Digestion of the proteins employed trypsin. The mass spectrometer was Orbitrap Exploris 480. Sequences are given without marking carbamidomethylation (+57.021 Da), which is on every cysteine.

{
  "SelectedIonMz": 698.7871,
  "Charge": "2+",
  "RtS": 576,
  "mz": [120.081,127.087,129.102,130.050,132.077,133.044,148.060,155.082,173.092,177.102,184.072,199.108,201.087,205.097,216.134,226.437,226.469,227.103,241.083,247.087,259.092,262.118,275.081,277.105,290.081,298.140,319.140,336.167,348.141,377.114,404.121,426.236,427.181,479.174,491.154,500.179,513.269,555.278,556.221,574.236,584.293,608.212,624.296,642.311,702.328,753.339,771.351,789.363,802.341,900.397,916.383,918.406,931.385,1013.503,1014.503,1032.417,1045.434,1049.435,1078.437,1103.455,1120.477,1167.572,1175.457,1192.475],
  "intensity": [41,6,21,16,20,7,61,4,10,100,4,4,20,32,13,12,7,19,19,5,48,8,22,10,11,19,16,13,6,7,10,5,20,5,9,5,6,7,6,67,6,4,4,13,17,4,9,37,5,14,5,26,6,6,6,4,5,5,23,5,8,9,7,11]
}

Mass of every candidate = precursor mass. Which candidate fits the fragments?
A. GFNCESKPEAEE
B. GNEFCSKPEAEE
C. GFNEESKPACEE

A
Tally of matched b and y ions: 15 for A, 9 for B and 7 for C.

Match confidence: secure, 99%
Peak identities: 148.060 -> y1 +E; 277.105 -> y2 +E; 348.141 -> y3 +A; 574.236 -> y5 +PE; 702.328 -> y6 +K; 789.363 -> y7 +S; 918.406 -> y8 +E; 1078.437 -> y9 +C; 1192.475 -> y10 +N; 205.097 -> b2 +GF; 319.140 -> b3 +N; 479.174 -> b4 +C; 608.212 -> b5 +E; 1049.435 -> b9; 1120.477 -> b10 +A; 130.050 -> y1-H2O; 259.092 -> y2-H2O; 556.221 -> y5-H2O; 771.351 -> y7-H2O; 900.397 -> y8-H2O; 1175.457 -> y10-NH3; 1032.417 -> b9-NH3; 1103.455 -> b10-NH3; 177.102 -> a2; 173.092 -> int EA-CO; 199.108 -> int PE-CO; 201.087 -> int EA; 216.134 -> int SK; 227.103 -> int PE; 247.087 -> int NC-CO; 262.118 -> int FN; 275.081 -> int NC; 290.081 -> int CE; 298.140 -> int PEA; 377.114 -> int CES; 404.121 -> int NCE; 426.236 -> int KPEA; 427.181 -> int PEAE; 491.154 -> int NCES; 120.081 -> F immonium; 133.044 -> C(cam) immonium